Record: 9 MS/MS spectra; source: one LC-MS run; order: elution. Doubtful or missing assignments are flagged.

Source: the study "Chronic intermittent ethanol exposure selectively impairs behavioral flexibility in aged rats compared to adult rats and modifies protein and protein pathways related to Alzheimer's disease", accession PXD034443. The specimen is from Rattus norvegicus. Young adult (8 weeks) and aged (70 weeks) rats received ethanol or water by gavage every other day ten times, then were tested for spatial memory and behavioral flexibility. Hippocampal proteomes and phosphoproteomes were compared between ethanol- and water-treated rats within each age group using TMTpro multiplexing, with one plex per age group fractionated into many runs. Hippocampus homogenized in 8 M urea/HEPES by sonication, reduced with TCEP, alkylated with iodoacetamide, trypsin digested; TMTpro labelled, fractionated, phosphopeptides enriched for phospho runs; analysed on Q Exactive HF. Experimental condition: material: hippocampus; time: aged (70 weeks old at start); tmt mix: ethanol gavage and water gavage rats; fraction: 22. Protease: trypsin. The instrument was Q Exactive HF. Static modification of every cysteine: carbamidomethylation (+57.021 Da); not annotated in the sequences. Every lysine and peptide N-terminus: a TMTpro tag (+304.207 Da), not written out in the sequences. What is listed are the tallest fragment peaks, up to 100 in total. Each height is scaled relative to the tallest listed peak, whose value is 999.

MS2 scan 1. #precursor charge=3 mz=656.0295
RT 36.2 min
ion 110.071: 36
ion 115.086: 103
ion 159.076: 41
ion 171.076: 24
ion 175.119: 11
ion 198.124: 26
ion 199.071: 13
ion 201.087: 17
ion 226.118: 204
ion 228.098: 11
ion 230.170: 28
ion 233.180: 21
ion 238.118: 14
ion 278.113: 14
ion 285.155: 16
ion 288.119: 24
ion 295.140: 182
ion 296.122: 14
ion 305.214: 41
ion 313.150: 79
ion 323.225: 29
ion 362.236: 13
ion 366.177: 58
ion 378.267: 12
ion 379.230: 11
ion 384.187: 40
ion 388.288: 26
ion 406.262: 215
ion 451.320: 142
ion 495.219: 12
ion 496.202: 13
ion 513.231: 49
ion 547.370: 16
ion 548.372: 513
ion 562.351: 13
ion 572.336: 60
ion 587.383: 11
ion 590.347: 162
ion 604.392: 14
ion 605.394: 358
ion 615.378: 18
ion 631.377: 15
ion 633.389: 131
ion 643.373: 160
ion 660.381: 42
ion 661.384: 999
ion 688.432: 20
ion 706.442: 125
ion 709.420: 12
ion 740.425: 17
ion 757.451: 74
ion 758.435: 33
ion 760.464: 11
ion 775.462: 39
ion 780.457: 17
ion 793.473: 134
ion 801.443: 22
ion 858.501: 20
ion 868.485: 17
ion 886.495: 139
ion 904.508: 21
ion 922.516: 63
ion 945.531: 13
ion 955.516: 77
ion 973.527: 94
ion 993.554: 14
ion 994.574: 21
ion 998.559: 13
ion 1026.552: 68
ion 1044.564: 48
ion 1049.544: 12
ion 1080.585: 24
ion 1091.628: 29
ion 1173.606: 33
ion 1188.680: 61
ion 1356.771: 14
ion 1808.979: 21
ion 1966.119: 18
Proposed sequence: TPSAPQSAESTGPK
Conf.: 0.99
Neutral mass: 1965.067 Da
Annotated peaks: 451.320 is y1, 548.372 is y2, 605.394 is y3, 706.442 is y4, 793.473 is y5, 922.516 is y6, 993.554 is y7, 1080.585 is y8, 406.262 is b1, 590.347 is b3, 661.384 is b4, 758.435 is b5, 886.495 is b6, 973.527 is b7, 1044.564 is b8, 1173.606 is b9, 587.383 is y3-H2O, 688.432 is y4-H2O, 775.462 is y5-H2O, 904.508 is y6-H2O, 572.336 is b3-H2O, 643.373 is b4-H2O, 740.425 is b5-H2O, 868.485 is b6-H2O, 955.516 is b7-H2O, 1026.552 is b8-H2O, 378.267 is a1, 562.351 is a3, 633.389 is a4, 858.501 is a6, 945.531 is a7, 159.076 is int SA, 198.124 is int PQ-CO, 201.087 is int AE, 226.118 is int PQ, 288.119 is int SAE, 295.140 is int PQS-H2O, 313.150 is int PQS, 384.187 is int SAPQ, 513.231 is int PQSAE, 305.214 is whole tag

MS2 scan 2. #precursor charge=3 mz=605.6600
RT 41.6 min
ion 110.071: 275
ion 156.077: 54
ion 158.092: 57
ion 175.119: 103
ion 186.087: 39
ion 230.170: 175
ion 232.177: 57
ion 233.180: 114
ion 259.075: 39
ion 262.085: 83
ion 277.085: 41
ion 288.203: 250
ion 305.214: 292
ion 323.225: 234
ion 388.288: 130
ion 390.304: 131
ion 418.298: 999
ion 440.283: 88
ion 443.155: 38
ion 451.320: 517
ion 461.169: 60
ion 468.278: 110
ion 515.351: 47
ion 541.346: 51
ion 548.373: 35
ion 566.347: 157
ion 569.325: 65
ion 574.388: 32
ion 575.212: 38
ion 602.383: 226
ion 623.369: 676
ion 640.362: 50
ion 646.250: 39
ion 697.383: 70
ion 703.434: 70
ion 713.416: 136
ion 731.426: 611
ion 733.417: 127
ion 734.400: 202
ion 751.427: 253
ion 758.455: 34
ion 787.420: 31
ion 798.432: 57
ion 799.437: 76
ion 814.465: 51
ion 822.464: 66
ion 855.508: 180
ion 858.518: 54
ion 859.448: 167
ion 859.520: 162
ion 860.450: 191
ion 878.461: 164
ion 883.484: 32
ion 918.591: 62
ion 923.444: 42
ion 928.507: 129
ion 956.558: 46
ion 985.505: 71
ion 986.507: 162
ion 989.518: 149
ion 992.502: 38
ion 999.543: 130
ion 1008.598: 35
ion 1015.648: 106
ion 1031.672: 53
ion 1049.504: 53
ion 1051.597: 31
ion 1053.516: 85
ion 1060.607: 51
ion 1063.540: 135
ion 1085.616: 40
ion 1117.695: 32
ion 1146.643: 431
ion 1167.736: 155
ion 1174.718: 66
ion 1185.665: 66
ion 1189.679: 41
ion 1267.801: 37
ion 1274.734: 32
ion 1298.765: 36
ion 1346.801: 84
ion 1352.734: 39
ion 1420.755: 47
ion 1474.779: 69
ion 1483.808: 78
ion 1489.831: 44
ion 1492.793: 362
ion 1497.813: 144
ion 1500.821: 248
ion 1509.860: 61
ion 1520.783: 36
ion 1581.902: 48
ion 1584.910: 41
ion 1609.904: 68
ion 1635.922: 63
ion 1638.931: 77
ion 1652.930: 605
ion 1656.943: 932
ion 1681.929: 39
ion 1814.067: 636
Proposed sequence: LPSEM[Oxidation]NAQGDK with an M+1 precursor
Conf.: 0.99
Neutral mass: 1813.958 Da (M+1 peak)
Annotated peaks: 451.320 is y1, 566.347 is y2, 623.369 is y3, 751.427 is y4, 822.464 is y5, 418.298 is b1, 515.351 is b2, 602.383 is b3, 731.426 is b4, 878.461 is b5, 992.502 is b6, 1063.540 is b7, 733.417 is y4-H2O, 734.400 is y4-NH3, 713.416 is b4-H2O, 814.465 is b5-CH4SO, 860.450 is b5-H2O, 928.507 is b6-CH4SO, 999.543 is b7-CH4SO, 390.304 is a1, 574.388 is a3, 703.434 is a4, 461.169 is int PSEM[Oxidation], 575.212 is int PSEM[Oxidation]N, 646.250 is int PSEM[Oxidation]NA, 305.214 is whole tag

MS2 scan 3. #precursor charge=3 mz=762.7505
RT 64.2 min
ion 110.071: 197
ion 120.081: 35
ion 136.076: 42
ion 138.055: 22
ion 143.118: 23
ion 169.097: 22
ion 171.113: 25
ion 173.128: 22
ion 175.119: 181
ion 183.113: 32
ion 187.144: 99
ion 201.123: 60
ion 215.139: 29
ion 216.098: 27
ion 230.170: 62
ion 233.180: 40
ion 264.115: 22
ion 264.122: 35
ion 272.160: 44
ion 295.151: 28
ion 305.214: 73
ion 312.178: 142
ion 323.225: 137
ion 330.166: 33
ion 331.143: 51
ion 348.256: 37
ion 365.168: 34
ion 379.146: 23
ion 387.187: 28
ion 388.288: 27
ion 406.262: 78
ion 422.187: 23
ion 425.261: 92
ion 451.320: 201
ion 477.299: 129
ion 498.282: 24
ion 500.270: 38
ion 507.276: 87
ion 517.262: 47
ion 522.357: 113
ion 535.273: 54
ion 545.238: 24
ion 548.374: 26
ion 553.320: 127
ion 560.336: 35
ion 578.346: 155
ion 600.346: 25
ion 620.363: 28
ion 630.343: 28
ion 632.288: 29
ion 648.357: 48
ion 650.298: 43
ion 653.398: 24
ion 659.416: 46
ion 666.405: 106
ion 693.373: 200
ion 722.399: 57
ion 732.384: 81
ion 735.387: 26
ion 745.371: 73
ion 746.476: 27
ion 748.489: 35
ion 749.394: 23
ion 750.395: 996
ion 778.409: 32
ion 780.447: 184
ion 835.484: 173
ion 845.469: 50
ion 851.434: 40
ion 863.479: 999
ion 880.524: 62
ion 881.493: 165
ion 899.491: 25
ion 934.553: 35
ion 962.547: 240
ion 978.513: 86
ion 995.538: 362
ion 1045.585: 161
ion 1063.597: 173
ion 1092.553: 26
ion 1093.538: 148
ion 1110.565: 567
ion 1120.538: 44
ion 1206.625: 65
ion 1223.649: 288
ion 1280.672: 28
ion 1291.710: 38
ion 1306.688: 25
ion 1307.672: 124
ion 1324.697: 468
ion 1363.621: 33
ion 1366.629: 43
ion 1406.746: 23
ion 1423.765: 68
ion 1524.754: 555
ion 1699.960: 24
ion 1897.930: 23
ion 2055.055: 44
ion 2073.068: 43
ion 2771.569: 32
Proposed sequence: TATN[Deamidated]GLVTLDNTNLQIHR
Conf.: 0.99
Neutral mass: 2285.230 Da
Annotated peaks: 175.119 is y1, 312.178 is y2, 425.261 is y3, 553.320 is y4, 666.405 is y5, 780.447 is y6, 881.493 is y7, 995.538 is y8, 1110.565 is y9, 1223.649 is y10, 1324.697 is y11, 1423.765 is y12, 406.262 is b1, 477.299 is b2, 578.346 is b3, 693.373 is b4, 750.395 is b5, 863.479 is b6, 962.547 is b7, 1063.597 is b8, 1291.710 is b10, 295.151 is y2-NH3, 978.513 is y8-NH3, 1092.553 is y9-H2O, 1093.538 is y9-NH3, 1206.625 is y10-NH3, 1306.688 is y11-H2O, 1307.672 is y11-NH3, 1406.746 is y12-NH3, 560.336 is b3-H2O, 732.384 is b5-H2O, 845.469 is b6-H2O, 1045.585 is b8-H2O, 722.399 is a5, 835.484 is a6, 934.553 is a7, 143.118 is int GL-CO, 171.113 is int GL, 173.128 is int VT-CO, 183.113 is int VT-H2O, 187.144 is int TL-CO, 201.123 is int VT, 215.139 is int TL, 216.098 is int NT, 330.166 is int TLD, 387.187 is int TN[Deamidated]GL, 110.071 is imm. H, 305.214 is whole tag

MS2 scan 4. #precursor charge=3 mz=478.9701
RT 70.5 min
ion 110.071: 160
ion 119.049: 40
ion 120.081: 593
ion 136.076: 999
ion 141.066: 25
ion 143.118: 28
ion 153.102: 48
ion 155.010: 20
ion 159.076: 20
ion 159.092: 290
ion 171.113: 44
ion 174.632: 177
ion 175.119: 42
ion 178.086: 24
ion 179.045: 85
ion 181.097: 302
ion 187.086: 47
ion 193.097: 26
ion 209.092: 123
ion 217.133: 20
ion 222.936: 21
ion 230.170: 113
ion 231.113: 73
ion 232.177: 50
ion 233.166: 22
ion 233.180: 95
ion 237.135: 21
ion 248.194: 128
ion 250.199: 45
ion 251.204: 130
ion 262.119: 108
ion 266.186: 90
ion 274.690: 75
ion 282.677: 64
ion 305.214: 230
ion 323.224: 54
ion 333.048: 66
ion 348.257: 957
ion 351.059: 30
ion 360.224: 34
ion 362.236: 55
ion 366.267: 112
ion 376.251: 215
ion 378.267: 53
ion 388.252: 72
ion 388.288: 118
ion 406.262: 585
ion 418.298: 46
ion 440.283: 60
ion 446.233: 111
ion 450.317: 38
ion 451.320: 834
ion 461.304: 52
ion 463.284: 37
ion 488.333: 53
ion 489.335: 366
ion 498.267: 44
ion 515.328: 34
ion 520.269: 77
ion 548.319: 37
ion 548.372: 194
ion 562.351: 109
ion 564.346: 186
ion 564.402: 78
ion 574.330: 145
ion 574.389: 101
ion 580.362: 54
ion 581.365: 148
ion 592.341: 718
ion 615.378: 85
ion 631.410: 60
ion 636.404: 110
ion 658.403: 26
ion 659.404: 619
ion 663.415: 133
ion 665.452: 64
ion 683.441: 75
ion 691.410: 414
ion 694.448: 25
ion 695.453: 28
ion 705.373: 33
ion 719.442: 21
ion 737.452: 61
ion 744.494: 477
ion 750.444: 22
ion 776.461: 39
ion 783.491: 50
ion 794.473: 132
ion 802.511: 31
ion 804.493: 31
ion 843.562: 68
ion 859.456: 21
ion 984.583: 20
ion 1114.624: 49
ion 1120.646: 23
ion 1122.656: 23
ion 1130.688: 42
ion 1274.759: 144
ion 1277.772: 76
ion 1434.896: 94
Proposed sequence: TWVLT[Dehydrated]PK
Conf.: 0.90
Neutral mass: 1433.888 Da
Annotated peaks: 451.320 is y1, 548.372 is y2, 274.690 is y2²⁺, 631.410 is y3, 744.494 is y4, 843.562 is y5, 515.328 is y6²⁺, 406.262 is b1, 592.341 is b2, 691.410 is b3, 804.493 is b4, 984.583 is b6, 574.330 is b2-H2O, 378.267 is a1, 564.346 is a2, 663.415 is a3, 1434.896 is p, 159.092 is imm. W, 305.214 is whole tag

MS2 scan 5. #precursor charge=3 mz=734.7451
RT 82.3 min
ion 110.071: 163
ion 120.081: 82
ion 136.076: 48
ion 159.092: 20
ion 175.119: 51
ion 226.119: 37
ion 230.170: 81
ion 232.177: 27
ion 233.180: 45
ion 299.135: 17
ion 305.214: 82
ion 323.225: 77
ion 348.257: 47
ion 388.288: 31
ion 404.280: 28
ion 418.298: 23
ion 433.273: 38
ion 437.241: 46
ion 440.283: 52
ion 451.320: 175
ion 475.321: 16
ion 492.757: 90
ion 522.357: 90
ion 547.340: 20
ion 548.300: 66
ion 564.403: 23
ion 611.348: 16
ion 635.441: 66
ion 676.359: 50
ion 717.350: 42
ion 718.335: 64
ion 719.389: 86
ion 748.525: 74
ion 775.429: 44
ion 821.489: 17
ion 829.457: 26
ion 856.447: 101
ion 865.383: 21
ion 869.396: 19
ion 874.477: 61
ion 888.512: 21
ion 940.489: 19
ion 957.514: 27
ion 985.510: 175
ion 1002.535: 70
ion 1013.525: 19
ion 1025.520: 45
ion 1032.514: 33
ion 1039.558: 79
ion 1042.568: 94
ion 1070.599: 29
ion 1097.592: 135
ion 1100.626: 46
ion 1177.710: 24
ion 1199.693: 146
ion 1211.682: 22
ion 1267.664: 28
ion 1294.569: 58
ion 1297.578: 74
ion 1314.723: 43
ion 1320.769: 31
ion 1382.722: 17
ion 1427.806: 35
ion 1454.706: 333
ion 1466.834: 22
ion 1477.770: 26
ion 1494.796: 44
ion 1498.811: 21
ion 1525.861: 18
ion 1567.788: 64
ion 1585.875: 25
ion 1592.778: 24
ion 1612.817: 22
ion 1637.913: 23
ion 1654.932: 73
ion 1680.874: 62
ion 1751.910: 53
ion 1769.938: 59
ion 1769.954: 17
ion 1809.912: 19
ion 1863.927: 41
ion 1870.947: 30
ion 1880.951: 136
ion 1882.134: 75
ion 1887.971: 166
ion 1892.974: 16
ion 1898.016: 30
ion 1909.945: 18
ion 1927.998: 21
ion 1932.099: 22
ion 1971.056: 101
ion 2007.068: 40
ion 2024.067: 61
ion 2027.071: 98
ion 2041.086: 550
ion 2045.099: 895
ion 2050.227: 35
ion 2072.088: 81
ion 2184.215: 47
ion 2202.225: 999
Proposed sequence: QDQVLDVSGADILAK and a sodium ion in place of a proton (+21.982 Da), position not fixed by the fragments
Conf.: 0.90
Neutral mass: 2201.213 Da
Annotated peaks: 451.320 is y1, 522.357 is y2, 635.441 is y3, 748.525 is y4, 1177.710 is y9, 1314.723 is y10, 1427.806 is y11, 1654.932 is y13, 1769.954 is y14, 433.273 is b1, 548.300 is b2, 676.359 is b3, 775.429 is b4, 888.512 is b5, 1025.520 is b6, 1454.706 is b11, 1567.788 is b12, 1680.874 is b13, 1751.910 is b14, 1637.913 is y13-NH3, 2202.225 is p, 305.214 is whole tag

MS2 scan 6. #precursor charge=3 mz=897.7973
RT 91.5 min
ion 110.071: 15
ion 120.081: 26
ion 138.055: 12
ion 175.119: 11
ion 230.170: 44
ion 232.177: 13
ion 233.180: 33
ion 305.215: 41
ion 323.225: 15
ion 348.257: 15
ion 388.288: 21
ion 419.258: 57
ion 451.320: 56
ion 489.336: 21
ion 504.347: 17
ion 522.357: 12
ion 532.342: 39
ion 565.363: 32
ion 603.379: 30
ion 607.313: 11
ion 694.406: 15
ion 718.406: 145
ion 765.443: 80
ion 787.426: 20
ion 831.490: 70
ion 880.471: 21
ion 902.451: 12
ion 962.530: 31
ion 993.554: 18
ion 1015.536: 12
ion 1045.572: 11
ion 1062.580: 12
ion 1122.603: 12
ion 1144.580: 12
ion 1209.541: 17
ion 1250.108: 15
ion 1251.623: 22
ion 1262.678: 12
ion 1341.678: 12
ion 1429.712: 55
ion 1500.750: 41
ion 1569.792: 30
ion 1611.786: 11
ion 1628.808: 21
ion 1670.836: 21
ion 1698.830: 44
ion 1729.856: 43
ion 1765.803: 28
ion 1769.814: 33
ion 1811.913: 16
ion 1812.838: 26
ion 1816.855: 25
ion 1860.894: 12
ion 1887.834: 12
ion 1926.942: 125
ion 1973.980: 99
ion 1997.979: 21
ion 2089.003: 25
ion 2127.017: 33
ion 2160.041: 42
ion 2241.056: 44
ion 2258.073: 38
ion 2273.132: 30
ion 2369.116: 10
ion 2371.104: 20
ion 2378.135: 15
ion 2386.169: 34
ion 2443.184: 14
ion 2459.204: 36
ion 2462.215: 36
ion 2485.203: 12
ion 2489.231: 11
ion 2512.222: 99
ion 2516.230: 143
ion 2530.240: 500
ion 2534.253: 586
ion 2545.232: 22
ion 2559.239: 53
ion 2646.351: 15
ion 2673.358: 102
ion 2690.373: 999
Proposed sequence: unidentified
Neutral mass: 2690.370 Da

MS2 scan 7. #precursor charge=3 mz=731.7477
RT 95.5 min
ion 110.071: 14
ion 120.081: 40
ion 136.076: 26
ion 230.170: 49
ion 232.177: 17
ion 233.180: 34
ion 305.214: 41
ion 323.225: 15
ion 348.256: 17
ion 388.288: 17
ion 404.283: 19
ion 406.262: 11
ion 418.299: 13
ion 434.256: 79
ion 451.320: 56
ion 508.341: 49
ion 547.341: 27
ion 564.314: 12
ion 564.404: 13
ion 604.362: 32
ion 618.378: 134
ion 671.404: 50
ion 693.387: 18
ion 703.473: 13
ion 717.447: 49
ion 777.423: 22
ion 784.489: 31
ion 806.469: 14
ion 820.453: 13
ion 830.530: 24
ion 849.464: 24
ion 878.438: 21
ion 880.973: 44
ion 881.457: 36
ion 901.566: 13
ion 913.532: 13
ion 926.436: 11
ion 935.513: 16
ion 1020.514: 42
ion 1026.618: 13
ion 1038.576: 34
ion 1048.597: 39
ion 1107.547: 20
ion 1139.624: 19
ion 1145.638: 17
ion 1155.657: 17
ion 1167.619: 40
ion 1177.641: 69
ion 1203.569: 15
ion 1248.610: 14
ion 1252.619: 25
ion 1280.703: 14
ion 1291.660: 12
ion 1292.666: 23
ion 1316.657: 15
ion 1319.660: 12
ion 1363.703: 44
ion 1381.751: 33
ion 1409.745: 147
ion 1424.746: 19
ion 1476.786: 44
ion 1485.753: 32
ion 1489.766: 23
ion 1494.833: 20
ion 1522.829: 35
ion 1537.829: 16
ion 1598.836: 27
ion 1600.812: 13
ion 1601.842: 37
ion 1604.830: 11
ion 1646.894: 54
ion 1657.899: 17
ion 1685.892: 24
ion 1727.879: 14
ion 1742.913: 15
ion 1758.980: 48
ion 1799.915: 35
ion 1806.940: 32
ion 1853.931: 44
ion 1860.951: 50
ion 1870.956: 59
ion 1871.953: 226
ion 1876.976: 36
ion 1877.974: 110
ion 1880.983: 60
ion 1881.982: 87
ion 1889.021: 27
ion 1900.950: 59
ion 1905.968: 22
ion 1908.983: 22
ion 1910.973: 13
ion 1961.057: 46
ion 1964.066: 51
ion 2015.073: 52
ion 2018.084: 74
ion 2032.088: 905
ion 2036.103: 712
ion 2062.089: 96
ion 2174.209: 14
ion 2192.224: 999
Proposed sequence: EIGLLADEIEIYGK + a sodium ion in place of a proton (+21.982 Da) (site open)
Conf.: 0.90
Neutral mass: 2192.221 Da
Annotated peaks: 451.320 is y1, 508.341 is y2, 671.404 is y3, 784.489 is y4, 913.532 is y5, 1026.618 is y6, 1155.657 is y7, 1292.666 is y8, 1363.703 is y9, 1476.786 is y10, 1646.894 is y12, 434.256 is b1, 547.341 is b2, 604.362 is b3, 717.447 is b4, 830.530 is b5, 901.566 is b6, 1038.576 is b7, 1167.619 is b8, 1280.703 is b9, 1409.745 is b10, 1522.829 is b11, 1685.892 is b12, 1742.913 is b13, 406.262 is a1, 1139.624 is a8, 1381.751 is a10, 1494.833 is a11, 1657.899 is a12, 136.076 is imm. Y, 305.214 is whole tag

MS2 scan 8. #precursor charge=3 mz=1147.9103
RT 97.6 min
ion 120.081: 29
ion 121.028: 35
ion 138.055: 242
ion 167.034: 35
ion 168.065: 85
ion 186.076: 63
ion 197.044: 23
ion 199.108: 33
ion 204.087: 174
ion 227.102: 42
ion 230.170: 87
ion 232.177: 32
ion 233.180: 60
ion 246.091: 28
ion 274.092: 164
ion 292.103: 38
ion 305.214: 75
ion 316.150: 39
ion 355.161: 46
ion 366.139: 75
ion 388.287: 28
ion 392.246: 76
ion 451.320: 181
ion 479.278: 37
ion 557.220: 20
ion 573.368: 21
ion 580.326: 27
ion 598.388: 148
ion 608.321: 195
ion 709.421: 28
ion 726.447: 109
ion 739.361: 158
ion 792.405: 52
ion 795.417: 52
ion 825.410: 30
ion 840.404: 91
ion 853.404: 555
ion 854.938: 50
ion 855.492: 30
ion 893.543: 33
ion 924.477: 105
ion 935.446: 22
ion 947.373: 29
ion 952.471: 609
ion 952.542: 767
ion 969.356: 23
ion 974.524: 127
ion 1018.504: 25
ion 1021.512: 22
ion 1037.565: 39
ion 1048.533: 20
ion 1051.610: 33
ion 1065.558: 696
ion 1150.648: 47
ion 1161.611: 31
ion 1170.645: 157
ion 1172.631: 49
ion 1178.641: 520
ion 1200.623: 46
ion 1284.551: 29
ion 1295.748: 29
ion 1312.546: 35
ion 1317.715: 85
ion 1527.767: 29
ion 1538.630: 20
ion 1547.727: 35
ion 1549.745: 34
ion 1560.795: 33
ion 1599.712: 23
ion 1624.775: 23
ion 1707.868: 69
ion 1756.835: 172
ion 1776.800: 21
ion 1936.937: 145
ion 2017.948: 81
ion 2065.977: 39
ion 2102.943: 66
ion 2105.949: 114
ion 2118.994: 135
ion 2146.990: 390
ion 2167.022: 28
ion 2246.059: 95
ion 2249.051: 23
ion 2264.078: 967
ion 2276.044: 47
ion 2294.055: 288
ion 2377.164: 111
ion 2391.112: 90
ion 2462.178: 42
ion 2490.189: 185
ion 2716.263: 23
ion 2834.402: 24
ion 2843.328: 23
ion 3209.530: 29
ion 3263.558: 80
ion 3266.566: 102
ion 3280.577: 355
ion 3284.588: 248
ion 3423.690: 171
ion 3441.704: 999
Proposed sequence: SSEMNVLIPTEGGDFNEFPVPEQFK and a sodium ion in place of a proton (+21.982 Da), position not fixed by the fragments
Conf.: 0.90
Neutral mass: 3440.709 Da
Annotated peaks: 451.320 is y1, 598.388 is y2, 726.447 is y3, 855.492 is y4, 952.542 is y5, 1051.610 is y6, 1936.937 is y14, 2065.977 is y15, 2167.022 is y16, 2264.078 is y17, 2377.164 is y18, 2834.402 is y22, 392.246 is b1, 479.278 is b2, 608.321 is b3, 739.361 is b4, 853.404 is b5, 952.471 is b6, 1065.558 is b7, 1178.641 is b8, 1756.835 is b14, 2017.948 is b16, 2146.990 is b17, 2294.055 is b18, 2391.112 is b19, 2490.189 is b20, 2716.263 is b22, 709.421 is y3-NH3, 2246.059 is y17-H2O, 935.446 is b6-NH3, 1048.533 is b7-NH3, 1161.611 is b8-NH3, 2276.044 is b18-H2O, 580.326 is a3, 825.410 is a5, 924.477 is a6, 1037.565 is a7, 1150.648 is a8, 2118.994 is a17, 2462.178 is a20, 3441.704 is p, 199.108 is int PT, 227.102 is int PE, 246.091 is int MN, 355.161 is int PEQ, 120.081 is imm. F, 305.214 is whole tag

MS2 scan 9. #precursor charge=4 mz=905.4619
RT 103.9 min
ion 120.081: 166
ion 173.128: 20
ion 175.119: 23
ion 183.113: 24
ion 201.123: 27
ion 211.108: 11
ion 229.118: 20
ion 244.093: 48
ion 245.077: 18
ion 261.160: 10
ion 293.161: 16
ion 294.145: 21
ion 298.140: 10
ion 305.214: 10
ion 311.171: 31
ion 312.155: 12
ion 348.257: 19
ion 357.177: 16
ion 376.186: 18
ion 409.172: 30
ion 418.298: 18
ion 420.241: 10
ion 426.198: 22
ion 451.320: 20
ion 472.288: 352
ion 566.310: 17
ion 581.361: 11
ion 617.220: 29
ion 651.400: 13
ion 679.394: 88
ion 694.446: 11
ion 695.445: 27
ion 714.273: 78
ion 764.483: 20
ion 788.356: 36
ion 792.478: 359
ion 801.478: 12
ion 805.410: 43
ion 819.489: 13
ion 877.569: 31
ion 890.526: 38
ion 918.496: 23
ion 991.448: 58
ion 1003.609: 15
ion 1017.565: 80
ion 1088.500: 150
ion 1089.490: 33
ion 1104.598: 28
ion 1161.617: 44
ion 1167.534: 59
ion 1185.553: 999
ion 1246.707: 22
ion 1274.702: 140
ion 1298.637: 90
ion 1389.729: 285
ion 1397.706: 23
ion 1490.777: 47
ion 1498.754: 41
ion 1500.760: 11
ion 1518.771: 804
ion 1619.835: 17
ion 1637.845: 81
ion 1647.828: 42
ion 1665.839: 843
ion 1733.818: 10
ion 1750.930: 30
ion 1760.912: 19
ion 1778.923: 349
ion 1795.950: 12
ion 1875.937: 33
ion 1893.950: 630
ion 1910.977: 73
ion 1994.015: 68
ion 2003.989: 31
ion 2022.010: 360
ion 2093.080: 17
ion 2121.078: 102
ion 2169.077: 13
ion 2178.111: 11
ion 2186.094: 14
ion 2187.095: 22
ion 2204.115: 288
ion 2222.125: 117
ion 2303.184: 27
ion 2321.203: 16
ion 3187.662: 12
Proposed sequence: DRNDLVSGIDEFLDQVTVLPPGEW[Dioxidation]DPSIR
Conf.: 0.90
Neutral mass: 3617.818 Da
Annotated peaks: 175.119 is y1, 472.288 is y4, 991.448 is y8, 1088.500 is y9, 1185.553 is y10, 1298.637 is y11, 1397.706 is y12, 1498.754 is y13, 420.241 is b1, 805.410 is b4, 918.496 is b5, 1017.565 is b6, 1104.598 is b7, 1161.617 is b8, 1274.702 is b9, 1389.729 is b10, 1518.771 is b11, 1665.839 is b12, 1778.923 is b13, 1893.950 is b14, 2022.010 is b15, 2121.078 is b16, 2222.125 is b17, 2321.203 is b18, 788.356 is y6-NH3, 1167.534 is y10-H2O, 1500.760 is b11-H2O, 1647.828 is b12-H2O, 1760.912 is b13-H2O, 1875.937 is b14-H2O, 2003.989 is b15-H2O, 2204.115 is b17-H2O, 2303.184 is b18-H2O, 1246.707 is a9, 1490.777 is a11, 1637.845 is a12, 1750.930 is a13, 1994.015 is a15, 2093.080 is a16, 173.128 is int VT-CO, 183.113 is int VT-H2O, 201.123 is int VT, 229.118 is int DL, 244.093 is int DQ, 245.077 is int DE, 261.160 is int FL, 357.177 is int LDQ, 376.186 is int FLD, 617.220 is int PGEW[Dioxidation]D, 714.273 is int PPGEW[Dioxidation]D, 120.081 is imm. F, 305.214 is whole tag